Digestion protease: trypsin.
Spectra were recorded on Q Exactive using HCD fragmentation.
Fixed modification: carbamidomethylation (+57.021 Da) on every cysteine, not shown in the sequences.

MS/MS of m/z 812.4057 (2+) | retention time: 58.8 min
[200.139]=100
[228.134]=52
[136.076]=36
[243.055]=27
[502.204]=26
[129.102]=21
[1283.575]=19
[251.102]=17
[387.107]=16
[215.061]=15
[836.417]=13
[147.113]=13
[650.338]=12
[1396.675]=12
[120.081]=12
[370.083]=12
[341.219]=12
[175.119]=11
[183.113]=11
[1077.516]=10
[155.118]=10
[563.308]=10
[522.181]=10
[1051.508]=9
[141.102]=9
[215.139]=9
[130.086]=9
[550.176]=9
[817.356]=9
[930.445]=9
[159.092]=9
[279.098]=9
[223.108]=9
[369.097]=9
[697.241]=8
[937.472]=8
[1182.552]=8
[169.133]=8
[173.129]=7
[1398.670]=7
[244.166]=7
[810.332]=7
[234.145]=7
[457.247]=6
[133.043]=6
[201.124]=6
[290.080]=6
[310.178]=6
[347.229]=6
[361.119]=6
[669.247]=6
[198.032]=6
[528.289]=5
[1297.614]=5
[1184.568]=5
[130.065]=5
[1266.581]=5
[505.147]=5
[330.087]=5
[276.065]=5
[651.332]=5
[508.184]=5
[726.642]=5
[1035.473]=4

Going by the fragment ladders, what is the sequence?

With m/z 812.4057 and charge 2+, the precursor has a neutral mass of 1622.797 Da.

y fragments, read from the C-terminus, starting with one water and one proton (19.018):
y1 147.113: +128.095 = K
y2 234.145: +87.032 = S
y3 347.229: +113.084 = L/I
y5 563.308: +216.079 = maybe D + T, or E + S; order not shown
y6 650.338: +87.030 = S
y7 836.417: +186.079 = W
y8 937.472: +101.055 = T
y9 1051.508: +114.036 = N
y10 1182.552: +131.044 = M
y12 1396.675: +214.123 = maybe L/I + T; order not shown
Taking the last y ion from MH+ leaves 227.13 = maybe A + R, or L/I + N, or Q + V; order not shown

b ladder as read from the N-terminus, with a proton (1.007) as the base:
b2 228.134: +227.127 = maybe A + R, or L/I + N, or Q + V; order not shown
b3 341.219: +113.085 = L/I

b 341.219 plus y 1182.552 differs from the neutral mass plus two protons by 101.04 = T

Reading, N- to C-terminus: [227.127]LTMNTWS[216.079]LSK (unresolved stretches are given as masses). Mass does not tell L from I, so L stands for either.

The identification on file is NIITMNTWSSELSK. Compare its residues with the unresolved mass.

227.127 Da is NI, whose residues add up to 227.127.
216.079 Da is SE, whose residues add up to 216.075.
Total: 1622.797 Da calculated, 1622.797 Da from the precursor.

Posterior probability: 0.99
Fragment annotation:
129.10 → y1-H2O
130.09 → y1-NH3
147.11 → y1
159.09 → imm(W)
173.13 → int LS-CO
183.11 → int LS-H2O
200.14 → a2
201.12 → int LS
215.14 → int IT
228.13 → b2
234.15 → y2
341.22 → b3
347.23 → y3
563.31 → y5
650.34 → y6
836.42 → y7
937.47 → y8
1051.51 → y9
1182.55 → y10
1266.58 → y11-NH3
1396.68 → y12